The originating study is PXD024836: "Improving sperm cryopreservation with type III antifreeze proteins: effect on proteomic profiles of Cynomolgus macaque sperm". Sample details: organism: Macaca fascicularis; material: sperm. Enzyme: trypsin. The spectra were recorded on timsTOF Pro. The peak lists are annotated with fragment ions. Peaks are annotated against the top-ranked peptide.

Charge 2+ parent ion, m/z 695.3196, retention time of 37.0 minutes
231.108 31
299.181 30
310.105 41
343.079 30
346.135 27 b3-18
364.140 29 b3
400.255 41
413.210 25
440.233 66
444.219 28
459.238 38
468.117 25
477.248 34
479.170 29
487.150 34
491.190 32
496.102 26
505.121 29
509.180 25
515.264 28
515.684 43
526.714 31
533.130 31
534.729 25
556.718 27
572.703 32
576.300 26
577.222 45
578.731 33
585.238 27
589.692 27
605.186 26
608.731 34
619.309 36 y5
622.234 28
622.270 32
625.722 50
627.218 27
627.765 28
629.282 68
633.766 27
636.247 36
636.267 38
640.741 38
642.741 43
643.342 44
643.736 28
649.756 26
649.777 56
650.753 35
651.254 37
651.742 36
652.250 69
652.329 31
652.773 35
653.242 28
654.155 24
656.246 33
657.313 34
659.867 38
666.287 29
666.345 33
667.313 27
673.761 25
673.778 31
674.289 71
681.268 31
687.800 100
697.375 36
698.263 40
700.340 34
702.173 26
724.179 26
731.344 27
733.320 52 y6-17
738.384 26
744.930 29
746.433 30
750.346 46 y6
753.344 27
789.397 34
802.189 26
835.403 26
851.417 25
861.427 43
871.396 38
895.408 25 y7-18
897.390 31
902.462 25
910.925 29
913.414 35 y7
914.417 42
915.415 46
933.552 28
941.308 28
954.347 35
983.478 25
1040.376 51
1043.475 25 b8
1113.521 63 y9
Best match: EFSIYMTK(+43.01)DGR [0.40] or something else [0.60]
Observed mass: 1388.625 Da